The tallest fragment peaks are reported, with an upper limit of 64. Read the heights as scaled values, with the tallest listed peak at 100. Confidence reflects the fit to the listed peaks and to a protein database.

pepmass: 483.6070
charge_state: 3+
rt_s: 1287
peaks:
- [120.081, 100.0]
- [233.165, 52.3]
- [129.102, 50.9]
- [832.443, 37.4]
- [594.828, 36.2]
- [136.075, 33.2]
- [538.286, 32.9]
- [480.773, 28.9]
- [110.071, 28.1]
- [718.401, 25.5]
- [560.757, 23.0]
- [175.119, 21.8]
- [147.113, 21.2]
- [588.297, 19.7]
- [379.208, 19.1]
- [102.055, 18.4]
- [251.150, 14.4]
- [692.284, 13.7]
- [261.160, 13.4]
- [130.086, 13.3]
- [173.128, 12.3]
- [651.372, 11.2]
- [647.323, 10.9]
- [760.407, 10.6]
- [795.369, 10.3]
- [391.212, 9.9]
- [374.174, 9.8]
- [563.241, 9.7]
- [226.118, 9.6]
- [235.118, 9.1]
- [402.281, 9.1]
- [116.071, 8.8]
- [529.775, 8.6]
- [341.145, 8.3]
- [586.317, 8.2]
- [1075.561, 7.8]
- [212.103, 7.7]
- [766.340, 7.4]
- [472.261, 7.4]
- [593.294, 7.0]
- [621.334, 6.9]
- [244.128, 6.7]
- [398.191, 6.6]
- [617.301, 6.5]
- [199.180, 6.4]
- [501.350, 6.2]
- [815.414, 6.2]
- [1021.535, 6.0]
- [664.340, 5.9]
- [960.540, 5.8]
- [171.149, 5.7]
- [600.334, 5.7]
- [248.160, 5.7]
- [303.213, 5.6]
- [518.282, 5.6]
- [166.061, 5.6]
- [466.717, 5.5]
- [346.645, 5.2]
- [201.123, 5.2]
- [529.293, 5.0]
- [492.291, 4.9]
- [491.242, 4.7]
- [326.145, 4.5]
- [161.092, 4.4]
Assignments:
120.08,F immonium
175.12,y1
233.17,a2
244.13,int DK
261.16,b2
303.21,y2
402.28,y3
472.26,y8-17^2+
480.77,y8^2+
501.35,y4
529.78,y9-17^2+
538.29,y9^2+
586.32,y10-17^2+
594.83,y10^2+
600.33,b5-17
651.37,y11^2+
718.40,y6
815.41,y7-17
832.44,y7
960.54,y8
1075.56,y9
Matches:
- FLIDKNGC[Carbamidomethyl]VVKR - almost certain
Elemental formula: C64H109N19O17S; Monoisotopic mass: 1447.7970 Da; Explained intensity: 47%; Bond coverage: 10 of 11; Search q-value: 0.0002; Source protein: Phospholipid hydroperoxide glutathione peroxidase GPX4 (GPX4, P36969); Protein positions: 168-179; Measured neutral mass: 1447.799 Da; Order taken from the database: G7-C8

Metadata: In terms of species, the sample is from Homo sapiens. The sample: material: right atrium biopsy; clinical group: mitral valve regurgitation; fraction: 5. Proteins were digested with trypsin. Instrument: Q Exactive; fragmentation: HCD.